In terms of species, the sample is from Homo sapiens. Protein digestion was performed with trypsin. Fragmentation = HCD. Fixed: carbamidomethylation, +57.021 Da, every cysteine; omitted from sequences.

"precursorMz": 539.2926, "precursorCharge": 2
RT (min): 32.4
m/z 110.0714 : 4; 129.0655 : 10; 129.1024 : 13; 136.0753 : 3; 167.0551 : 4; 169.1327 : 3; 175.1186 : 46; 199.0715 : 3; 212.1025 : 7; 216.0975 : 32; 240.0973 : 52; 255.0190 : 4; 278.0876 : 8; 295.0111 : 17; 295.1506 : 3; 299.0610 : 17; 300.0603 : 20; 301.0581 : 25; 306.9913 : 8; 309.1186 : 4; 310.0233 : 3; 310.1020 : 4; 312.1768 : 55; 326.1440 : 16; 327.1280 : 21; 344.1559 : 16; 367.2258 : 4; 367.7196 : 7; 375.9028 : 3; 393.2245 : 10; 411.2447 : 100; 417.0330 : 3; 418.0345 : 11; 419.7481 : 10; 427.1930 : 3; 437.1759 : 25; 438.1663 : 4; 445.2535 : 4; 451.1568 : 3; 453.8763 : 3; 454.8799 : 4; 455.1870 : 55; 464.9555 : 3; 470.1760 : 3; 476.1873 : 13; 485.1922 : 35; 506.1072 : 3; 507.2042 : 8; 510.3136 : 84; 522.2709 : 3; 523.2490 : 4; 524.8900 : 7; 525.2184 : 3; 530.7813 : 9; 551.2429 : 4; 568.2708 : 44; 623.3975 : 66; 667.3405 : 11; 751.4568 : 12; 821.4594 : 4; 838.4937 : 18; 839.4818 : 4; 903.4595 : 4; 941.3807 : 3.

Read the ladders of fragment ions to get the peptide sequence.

The precursor at m/z 539.2926, charge 2+, has a neutral mass of 1076.571 Da.

The y-ion series, read from the C-terminus, with a start of 19.018 (water plus a proton):
y1 175.1186: +156.1008 = R
y2 312.1768: +137.0582 = H
y3 411.2447: +99.0679 = V
y4 510.3136: +99.0689 = V
y5 623.3975: +113.0839 = L/I
y6 751.4568: +128.0593 = Q
y7 838.4937: +87.0369 = S
Delta (MH+ - last y): 239.08 = residues left unassigned

Series: b; read from: N-terminus; start: a proton (1.007):
b? 240.0973: +239.0900 = residues left unassigned
b? 327.1280: +87.0307 = S
b? 455.1870: +128.0590 = Q
b? 568.2708: +113.0838 = L/I
b? 667.3405: +99.0697 = V
b? 903.4595: +236.1190 = a mass that would fit H + V
From the last b ion to the whole peptide (MH+, less water): 156.11 = R

That gives {239.0900}SQLVVHR; these steps do not settle the rest. Leu and Ile weigh the same, so both are written L.

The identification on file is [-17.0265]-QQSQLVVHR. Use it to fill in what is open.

- [-17.0265]-QQ: calculated 239.091, observed 239.0900
The peptide's calculated mass is 1076.573 Da.

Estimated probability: 0.99
Peak labels: 175.1186 y1, 312.1768 y2, 411.2447 y3, 510.3136 y4, 623.3975 y5, 751.4568 y6, 838.4937 y7, 419.7481 y7²⁺, 240.0973 b2, 327.1280 b3, 455.1870 b4, 568.2708 b5, 667.3405 b6, 903.4595 b8, 295.1506 y2-NH3, 367.7196 y6-NH3²⁺, 821.4594 y7-NH3, 309.1186 b3-H2O, 310.1020 b3-NH3, 437.1759 b4-H2O, 551.2429 b5-NH3, 212.1025 a2, 427.1930 a4, 530.7813 parent-NH3²⁺, 216.0975 internal QS, 326.1440 internal QSQ-H2O, 344.1559 internal QSQ, 110.0714 imm(H)